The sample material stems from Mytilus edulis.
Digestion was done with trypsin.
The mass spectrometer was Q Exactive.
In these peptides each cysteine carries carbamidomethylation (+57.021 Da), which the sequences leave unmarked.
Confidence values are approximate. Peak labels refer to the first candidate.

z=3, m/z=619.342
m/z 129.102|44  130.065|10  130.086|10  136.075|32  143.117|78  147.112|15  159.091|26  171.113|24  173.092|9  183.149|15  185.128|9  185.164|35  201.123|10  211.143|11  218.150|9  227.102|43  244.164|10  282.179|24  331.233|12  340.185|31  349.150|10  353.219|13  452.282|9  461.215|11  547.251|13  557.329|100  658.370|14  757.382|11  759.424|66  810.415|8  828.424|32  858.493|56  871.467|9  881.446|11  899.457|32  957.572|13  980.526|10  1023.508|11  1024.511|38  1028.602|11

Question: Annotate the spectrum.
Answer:
129.102: y1-H2O
130.086: y1-NH3
143.117: a2
147.112: y1
171.113: b2
183.149: internal-PL-CO
185.128: internal-LA
201.123: y2-NH3
211.143: internal-PL
218.150: y2
227.102: internal-PE
282.179: internal-PLA
331.233: y3
340.185: internal-PEI
353.219: internal-PLAA
547.251: b6
557.329: y5
658.370: y6
757.382: b8
759.424: y7
810.415: b9-H2O
828.424: b9
858.493: y8
871.467: a10
881.446: b10-H2O
899.457: b10
980.526: b11-H2O
1028.602: y10

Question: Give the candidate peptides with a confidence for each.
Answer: GIGN[Deamidated]GFPLAAVVTTPEIAK
Probability: 95%

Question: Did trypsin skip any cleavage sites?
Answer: There are none.